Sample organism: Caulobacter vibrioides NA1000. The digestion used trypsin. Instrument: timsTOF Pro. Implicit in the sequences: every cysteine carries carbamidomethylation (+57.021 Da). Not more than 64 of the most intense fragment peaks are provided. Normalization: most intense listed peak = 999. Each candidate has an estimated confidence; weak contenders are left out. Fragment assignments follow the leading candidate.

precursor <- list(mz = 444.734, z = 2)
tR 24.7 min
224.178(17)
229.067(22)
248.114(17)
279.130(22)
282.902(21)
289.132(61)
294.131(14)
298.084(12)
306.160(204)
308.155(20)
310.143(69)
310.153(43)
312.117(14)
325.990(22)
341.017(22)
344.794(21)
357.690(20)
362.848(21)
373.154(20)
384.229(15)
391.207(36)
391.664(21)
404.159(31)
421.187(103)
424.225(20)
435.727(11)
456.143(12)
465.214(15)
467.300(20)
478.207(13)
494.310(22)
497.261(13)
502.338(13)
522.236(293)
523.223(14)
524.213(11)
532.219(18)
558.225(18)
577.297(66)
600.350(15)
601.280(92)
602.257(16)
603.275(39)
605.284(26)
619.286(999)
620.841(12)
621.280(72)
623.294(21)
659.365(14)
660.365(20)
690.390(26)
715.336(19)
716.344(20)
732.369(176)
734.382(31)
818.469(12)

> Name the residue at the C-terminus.
The residue is arginine (R).

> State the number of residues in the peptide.
It has 8 residues.

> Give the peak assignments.
306.160	y2 +MR
421.187	y3 +D
522.236	y4 +T
619.286	y5 +P
310.143	y5^2
732.369	y6 +L
289.132	y2-NH3
404.159	y3-NH3
601.280	y5-H2O
602.257	y5-NH3
715.336	y6-NH3
435.727	precursor-H2O^2

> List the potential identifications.
GVLPTDMR
ID confidence: 0.99
Other contenders: none

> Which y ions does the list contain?
y2, y3, y4, y5 and y6.

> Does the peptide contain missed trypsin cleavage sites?
No missed sites.